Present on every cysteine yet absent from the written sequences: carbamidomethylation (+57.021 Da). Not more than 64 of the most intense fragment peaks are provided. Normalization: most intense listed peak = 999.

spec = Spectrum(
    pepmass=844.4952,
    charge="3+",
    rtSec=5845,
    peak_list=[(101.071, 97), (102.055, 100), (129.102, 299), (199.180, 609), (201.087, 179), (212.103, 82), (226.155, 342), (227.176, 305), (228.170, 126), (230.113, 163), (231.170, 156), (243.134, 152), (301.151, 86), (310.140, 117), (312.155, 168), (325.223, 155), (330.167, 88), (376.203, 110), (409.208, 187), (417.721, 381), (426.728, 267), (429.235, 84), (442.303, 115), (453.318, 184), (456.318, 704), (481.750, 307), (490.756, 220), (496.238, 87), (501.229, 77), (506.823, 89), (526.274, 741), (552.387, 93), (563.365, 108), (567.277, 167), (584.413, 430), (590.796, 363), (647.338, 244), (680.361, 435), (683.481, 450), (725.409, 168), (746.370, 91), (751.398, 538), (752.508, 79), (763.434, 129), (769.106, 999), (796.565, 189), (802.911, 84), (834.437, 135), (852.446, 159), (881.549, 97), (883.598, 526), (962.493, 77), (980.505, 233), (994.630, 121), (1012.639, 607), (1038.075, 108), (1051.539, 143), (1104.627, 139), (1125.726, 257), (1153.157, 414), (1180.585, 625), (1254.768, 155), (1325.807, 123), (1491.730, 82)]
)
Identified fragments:
231.170	y2 +VL
456.318	y4 +PK
584.413	y5 +K
683.481	y6 +V
796.565	y7 +I
883.598	y8 +S
442.303	y8^2
1012.639	y9 +E
506.823	y9^2
1125.726	y10 +I
563.365	y10^2
1254.768	y11 +E
1325.807	y12 +A
1104.627	y21^2
1153.157	y22^2 +P
769.106	y22^3
227.176	b2 +LL
994.630	y9-H2O
199.180	a2
301.151	ATQ internal
310.140	PPD internal
312.155	PDV internal
325.223	VKP internal
330.167	IES internal
409.208	PPDV internal
429.235	ESIV internal
453.318	VKPK internal
496.238	PPDVS internal
567.277	PPDVSA internal
101.071	Q immonium
102.055	E immonium
Peptide candidates: {"LLPPDVSALATQAEIESIVKPKVL": "99%"}
Mods: none
Formula: C116H199N27O35
Monoisotopic mass: 2530.4622 Da
Share of listed intensity explained: 52%
Bond coverage: 12 of 23
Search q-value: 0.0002
Protein: Reticulon-4 (RTN4, Q9NQC3)
Species: Homo sapiens
Precursor neutral mass: 2530.464 Da
Order not fixed by the main ion series: P4-Q12, P21-K22, V23-L24

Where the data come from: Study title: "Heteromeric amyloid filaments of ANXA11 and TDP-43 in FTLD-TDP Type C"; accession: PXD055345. The sample derives from Homo sapiens. Sample details: material: prefrontal cortex, sarkosyl-insoluble filament extract; clinical group: FTLD-TDP type C; extract: sarkosyl-insoluble, chymotrypsin digest; fraction: 3. Enzymatic digestion was performed using chymotrypsin. The instrument in this experiment was Q Exactive Plus; ions were fragmented by HCD.